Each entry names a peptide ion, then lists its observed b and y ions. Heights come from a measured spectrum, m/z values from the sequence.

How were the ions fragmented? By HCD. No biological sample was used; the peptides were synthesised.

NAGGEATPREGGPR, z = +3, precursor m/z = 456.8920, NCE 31
[175.12, 2] y1
[186.09, 11] b2
[384.71, 6] y7++
[386.21, 3] y4
[435.23, 7] y8++
[470.75, 22] y9++
[515.26, 1] y5
[535.27, 5] y10++
[563.78, 20] y11++
[592.29, 100] y12++
[597.78, 1] b13++
[627.81, 18] y13++

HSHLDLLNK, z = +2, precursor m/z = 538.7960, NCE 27
[147.11, 100] y1
[225.10, 44] b2
[244.17, 5] y4++
[261.16, 38] y2
[295.64, 3] b5++
[352.18, 6] b6++
[362.16, 3] b3
[408.72, 6] b7++
[426.75, 6] y7++
[465.74, 19] b8++
[470.27, 31] y8++
[487.32, 23] y4
[590.27, 33] b5
[602.35, 12] y5
[703.35, 25] b6
[715.43, 8] y6
[816.44, 25] b7
[852.49, 48] y7
[930.48, 20] b8
[939.53, 34] y8

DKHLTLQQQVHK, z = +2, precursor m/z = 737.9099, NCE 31
[147.11, 8] y1
[244.13, 12] b2
[284.17, 45] y2
[381.19, 22] b3
[383.24, 10] y3
[491.28, 2] y8++
[494.27, 41] b4
[511.30, 6] y4
[546.79, 6] b9++
[595.32, 12] b5
[596.33, 6] b10++
[616.35, 100] y10++
[639.36, 12] y5
[664.86, 24] b11++
[680.40, 37] y11++
[708.40, 12] b6
[767.42, 22] y6
[836.46, 8] b7
[880.50, 27] y7
[964.52, 12] b8
[981.55, 88] y8
[1092.58, 10] b9
[1094.63, 57] y9
[1191.65, 24] b10
[1231.69, 10] y10
[1328.71, 2] b11

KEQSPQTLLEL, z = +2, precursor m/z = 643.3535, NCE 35
[132.10, 54] y1
[258.14, 5] b2
[261.14, 22] y2
[349.68, 14] b6++
[374.23, 11] y3
[386.20, 22] b3
[400.20, 51] b7++
[456.74, 5] b8++
[473.24, 35] b4
[570.29, 8] b5
[698.35, 41] b6
[799.39, 84] b7
[912.48, 100] b8
[1025.56, 35] b9
[1154.61, 11] b10

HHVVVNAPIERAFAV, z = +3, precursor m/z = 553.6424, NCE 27
[118.09, 21] y1
[189.12, 18] y2
[237.13, 4] b4++
[275.13, 21] b2
[286.67, 9] b5++
[336.19, 2] y3
[343.69, 78] b6++
[374.19, 14] b3
[379.21, 47] b7++
[427.74, 5] b8++
[451.76, 100] y8++
[473.26, 28] b4
[487.28, 7] y9++
[563.33, 5] y5
[572.33, 25] b5
[593.83, 1] y11++
[626.85, 3] b11++
[662.37, 13] b12++
[686.37, 38] b6
[692.37, 26] y6
[735.90, 28] b13++
[757.41, 50] b7
[771.42, 33] b14++
[805.46, 21] y7
[902.51, 91] y8
[973.55, 5] y9
[1087.59, 3] y10

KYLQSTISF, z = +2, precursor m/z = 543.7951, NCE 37
[166.09, 100] y1
[253.12, 65] y2
[267.16, 2] b4++
[292.17, 3] b2
[405.25, 9] b3
[533.31, 6] b4
[620.34, 4] b5
[721.39, 13] b6
[834.47, 5] b7
[921.50, 2] b8